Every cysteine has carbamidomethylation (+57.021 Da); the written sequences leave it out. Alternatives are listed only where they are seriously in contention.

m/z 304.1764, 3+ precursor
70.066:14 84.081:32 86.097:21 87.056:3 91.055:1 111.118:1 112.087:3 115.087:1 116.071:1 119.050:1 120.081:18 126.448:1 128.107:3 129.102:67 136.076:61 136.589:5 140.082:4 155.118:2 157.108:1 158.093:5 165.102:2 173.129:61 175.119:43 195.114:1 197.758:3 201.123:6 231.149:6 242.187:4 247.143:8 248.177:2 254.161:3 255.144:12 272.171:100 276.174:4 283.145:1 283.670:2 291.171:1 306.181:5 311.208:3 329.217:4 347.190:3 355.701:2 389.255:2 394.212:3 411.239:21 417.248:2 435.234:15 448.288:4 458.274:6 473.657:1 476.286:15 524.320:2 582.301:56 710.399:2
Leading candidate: SLKFYPR
Match probability: 0.99
Elemental formula: C44H67N11O10 | Calculated mass: 909.5072 Da | Explained intensity: 77% | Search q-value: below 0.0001 | Protein match: Plasma membrane ATPase (SMACR_02399, A0A8S8ZI81) | Position in protein: 431-437 | Observed mass: 909.507 Da
Annotated peaks:
70.066 14 immonium P
84.081 32 immonium K-NH3
86.097 21 immonium L/I
87.056 3 unassigned
91.055 1 unassigned
111.118 1 unassigned
112.087 3 immonium R-NH3
115.087 1 unassigned
116.071 1 unassigned
119.050 1 unassigned
120.081 18 immonium F
126.448 1 unassigned
128.107 3 unassigned
129.102 67 unassigned
136.076 61 immonium Y
136.589 5 y_2 2+
140.082 4 unassigned
155.118 2 unassigned
157.108 1 y_1-H2O
158.093 5 y_1-NH3
165.102 2 unassigned
173.129 61 a_2
175.119 43 y_1
195.114 1 unassigned
197.758 3 unassigned
201.123 6 b_2
231.149 6 unassigned
242.187 4 int. LK
247.143 8 unassigned
248.177 2 unassigned
254.161 3 y_2-H2O
255.144 12 y_2-NH3
272.171 100 y_2
276.174 4 unassigned
283.145 1 y_4-NH3 2+
283.670 2 unassigned
291.171 1 unassigned
306.181 5 unassigned
311.208 3 b_3-H2O
329.217 4 b_3
347.190 3 y_5-NH3 2+
355.701 2 y_5 2+
389.255 2 int. LKF
394.212 3 unassigned
411.239 21 unassigned
417.248 2 unassigned
435.234 15 y_3
448.288 4 a_4
458.274 6 b_4-H2O
473.657 1 unassigned
476.286 15 b_4
524.320 2 unassigned
582.301 56 y_4
710.399 2 y_5

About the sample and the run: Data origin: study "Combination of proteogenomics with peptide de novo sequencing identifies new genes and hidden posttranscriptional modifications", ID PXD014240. Organism(s): Sordaria macrospora. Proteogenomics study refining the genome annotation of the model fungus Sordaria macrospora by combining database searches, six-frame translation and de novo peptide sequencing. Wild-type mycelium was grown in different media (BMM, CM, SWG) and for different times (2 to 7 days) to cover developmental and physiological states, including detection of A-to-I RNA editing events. Digest: trypsin.